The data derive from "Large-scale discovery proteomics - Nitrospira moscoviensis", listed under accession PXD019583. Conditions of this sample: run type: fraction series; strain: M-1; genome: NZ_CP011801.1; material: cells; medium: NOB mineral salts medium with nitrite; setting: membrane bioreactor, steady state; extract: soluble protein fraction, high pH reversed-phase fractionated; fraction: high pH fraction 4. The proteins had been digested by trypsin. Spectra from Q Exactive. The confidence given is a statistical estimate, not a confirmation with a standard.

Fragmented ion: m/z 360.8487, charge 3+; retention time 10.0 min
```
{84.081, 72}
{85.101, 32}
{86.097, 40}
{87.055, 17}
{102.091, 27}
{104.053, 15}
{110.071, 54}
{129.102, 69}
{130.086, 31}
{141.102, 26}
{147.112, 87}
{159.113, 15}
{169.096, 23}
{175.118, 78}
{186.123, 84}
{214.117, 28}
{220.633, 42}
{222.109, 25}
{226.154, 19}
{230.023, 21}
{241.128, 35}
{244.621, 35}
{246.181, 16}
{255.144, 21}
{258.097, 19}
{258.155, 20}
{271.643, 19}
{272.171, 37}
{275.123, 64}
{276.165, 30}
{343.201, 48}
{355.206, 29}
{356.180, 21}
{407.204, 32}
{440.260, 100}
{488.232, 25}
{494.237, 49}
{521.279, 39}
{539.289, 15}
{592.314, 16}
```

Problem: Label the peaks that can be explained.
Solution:
ion	m/z
N immonium	87.055
M immonium	104.053
H immonium	110.071
y1	175.118
b4 2+	244.621
y2-H2O	258.155
b2	275.123
y2	276.165
b3-H2O	356.180
y3	407.204
b4	488.232
y4	494.237

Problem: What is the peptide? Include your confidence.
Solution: HHVNVSMTR (almost certain)

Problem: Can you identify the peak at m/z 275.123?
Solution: m/z 275.123 is identified as b2, representing the first 2 residues (HH), charge 1+.

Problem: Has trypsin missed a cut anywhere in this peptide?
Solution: None.